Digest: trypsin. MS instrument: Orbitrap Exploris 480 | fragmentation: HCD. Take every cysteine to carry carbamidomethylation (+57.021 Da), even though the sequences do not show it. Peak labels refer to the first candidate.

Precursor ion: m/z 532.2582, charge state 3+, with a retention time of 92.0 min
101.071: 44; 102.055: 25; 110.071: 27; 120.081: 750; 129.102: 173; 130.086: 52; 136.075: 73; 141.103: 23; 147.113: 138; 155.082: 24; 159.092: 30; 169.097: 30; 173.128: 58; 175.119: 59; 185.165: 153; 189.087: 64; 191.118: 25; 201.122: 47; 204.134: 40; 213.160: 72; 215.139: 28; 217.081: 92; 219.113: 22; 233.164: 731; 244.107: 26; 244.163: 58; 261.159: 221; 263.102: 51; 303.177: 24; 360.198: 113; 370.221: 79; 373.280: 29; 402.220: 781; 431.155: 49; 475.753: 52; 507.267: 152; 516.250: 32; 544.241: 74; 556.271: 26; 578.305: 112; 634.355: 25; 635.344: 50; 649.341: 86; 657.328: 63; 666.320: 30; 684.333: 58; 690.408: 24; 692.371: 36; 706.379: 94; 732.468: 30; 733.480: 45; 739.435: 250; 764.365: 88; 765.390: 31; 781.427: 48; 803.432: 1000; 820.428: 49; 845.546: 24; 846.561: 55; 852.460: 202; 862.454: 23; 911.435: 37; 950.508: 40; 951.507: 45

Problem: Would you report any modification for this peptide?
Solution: No, nothing to report.

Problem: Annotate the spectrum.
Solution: 101.071 = a1, 120.081 = immonium F, 175.119 = y1, 303.177 = y3, 360.198 = y4, 507.267 = y5, 556.271 = b6, 578.305 = y6, 649.341 = y7, 666.320 = b7-H2O, 684.333 = b7, 764.365 = y8, 911.435 = y9

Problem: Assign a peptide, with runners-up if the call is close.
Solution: QALDAGQFDAAFGGAR
Estimated confidence: very high
Other possibilities: none
Likely co-fragmented peptide: IFPAM(+15.99)DILK (2+), giving 147.113 = y1, 261.159 = b2, 373.280 = y3, 635.344 = y5, 706.379 = y6, 803.432 = y7